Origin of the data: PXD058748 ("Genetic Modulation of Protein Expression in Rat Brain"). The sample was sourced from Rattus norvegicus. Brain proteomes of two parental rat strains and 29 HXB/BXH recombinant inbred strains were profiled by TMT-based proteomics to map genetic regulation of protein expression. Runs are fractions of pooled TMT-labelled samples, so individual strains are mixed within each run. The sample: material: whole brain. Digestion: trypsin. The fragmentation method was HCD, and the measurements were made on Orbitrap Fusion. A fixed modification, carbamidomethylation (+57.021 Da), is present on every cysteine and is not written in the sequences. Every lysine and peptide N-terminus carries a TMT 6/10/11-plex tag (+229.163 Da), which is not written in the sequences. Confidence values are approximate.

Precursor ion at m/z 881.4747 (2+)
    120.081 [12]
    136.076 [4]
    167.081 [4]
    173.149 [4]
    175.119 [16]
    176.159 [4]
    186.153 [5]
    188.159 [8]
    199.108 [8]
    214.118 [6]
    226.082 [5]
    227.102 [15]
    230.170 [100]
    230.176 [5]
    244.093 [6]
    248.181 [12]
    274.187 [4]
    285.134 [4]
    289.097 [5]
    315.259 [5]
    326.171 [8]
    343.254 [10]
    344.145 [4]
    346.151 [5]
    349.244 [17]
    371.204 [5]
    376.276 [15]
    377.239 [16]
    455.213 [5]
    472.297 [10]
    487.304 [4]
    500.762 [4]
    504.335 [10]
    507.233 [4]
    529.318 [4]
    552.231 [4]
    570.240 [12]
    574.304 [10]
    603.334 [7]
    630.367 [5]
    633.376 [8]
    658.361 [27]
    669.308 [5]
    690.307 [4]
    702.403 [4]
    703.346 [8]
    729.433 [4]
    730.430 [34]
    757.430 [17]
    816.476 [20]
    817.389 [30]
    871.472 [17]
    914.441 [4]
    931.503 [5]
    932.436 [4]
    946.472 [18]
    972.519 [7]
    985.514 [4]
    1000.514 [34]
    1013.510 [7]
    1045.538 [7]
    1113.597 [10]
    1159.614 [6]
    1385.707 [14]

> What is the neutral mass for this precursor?
Subtract 1.00728 from the m/z and multiply the result by 2: 1760.935 Da.

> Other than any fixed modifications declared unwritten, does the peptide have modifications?
No, none.

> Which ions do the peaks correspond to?
175.119 = y1 | 274.187 = y2 | 816.476 = y7 | 931.503 = y8 | 1159.614 = y10 | 1385.707 = y12 | 377.239 = b1 | 603.334 = b3 | 702.403 = b4 | 946.472 = b6 | 1045.538 = b7 | 371.204 = y3-NH3 | 349.244 = a1 | 326.171 = PEV internal | 344.145 = VED internal | 455.213 = PEVE internal | 570.240 = PEVED internal | 669.308 = PEVEDV internal | 120.081 = immonium F | 230.170 = cleaved tag

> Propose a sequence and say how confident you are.
FPEVEDVVMVNVR
Posterior probability: 99%
Probably co-isolated: IEGEVNEILFCQLHPEQK (3+), giving 376.276 = y1 | 472.297 = b2 | 504.335 = y2 | 529.318 = b3 | 633.376 = y3 | 658.361 = b4 | 730.430 = y4 | 757.430 = b5 | 871.472 = b6 | 1000.514 = b7 | 1113.597 = b8